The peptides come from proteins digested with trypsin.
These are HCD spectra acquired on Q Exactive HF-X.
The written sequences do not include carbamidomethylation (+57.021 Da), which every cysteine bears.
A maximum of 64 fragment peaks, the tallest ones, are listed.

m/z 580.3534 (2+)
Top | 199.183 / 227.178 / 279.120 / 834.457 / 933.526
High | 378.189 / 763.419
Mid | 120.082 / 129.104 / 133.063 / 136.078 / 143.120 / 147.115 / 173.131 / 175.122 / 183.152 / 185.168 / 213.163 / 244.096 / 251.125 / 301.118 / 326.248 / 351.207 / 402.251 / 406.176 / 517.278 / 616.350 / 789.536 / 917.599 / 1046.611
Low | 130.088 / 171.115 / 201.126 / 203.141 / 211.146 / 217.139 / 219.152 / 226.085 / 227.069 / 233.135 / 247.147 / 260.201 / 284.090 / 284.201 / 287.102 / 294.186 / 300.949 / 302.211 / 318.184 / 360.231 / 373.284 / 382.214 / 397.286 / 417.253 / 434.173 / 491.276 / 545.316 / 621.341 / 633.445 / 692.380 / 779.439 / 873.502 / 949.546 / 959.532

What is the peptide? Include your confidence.
ILVAFVDNLR - confident

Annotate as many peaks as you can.
imm F: 120.082
VA-CO internal: 143.120
VA internal: 171.115
y1: 175.122
LV-CO internal: 185.168
a2: 199.183
LV internal: 213.163
FV-CO internal: 219.152
b2: 227.178
FV internal: 247.147
LVA internal: 284.201
VAF internal: 318.184
b3: 326.248
y6++: 382.214
b4: 397.286
y3: 402.251
VAFV internal: 417.253
y4: 517.278
y5: 616.350
y6: 763.419
y7: 834.457
y8: 933.526
y9: 1046.611

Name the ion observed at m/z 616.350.
It is y5 at m/z 616.350: the last 5 residues (VDNLR), charge 1+.

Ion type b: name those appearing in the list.
b2, b3 and b4.

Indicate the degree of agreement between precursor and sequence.
Using the theoretical m/z of 580.3453, one obtains an error of +13.9 ppm.